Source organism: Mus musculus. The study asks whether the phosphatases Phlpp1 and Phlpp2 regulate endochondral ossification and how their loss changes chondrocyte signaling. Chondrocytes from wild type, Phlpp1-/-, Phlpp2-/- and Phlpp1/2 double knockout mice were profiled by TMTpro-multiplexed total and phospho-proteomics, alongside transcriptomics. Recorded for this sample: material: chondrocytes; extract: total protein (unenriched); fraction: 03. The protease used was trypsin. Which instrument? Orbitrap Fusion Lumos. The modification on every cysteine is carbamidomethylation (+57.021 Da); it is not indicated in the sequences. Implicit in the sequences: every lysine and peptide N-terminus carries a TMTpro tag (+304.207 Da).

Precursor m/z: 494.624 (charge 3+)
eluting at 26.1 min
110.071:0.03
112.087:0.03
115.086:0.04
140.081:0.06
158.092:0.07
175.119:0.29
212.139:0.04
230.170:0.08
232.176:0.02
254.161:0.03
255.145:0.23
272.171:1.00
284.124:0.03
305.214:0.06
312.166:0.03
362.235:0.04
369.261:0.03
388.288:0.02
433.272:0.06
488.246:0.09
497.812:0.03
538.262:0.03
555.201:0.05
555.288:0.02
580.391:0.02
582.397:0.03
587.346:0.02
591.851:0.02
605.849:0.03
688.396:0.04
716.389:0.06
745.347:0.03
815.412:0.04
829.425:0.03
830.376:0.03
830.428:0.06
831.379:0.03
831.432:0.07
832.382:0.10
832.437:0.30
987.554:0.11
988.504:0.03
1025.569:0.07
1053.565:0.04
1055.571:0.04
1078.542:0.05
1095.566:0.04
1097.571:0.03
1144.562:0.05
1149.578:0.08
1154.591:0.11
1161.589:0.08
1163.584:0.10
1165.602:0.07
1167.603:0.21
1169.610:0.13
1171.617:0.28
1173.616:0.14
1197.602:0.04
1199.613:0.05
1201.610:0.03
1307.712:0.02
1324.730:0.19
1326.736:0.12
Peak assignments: y2 at 272.171, y1 at 175.119, y2-NH3 at 255.145, y4 at 488.246, y1-NH3 at 158.092, cleaved tag at 305.214, b5^2 at 605.849, y2-H2O at 254.161, b1^2 at 369.261, imm(R-NH3) at 112.087, b3^2 at 497.812, y6 at 745.347
Proposed peptide: KQESEPR
Probability correct: 0.80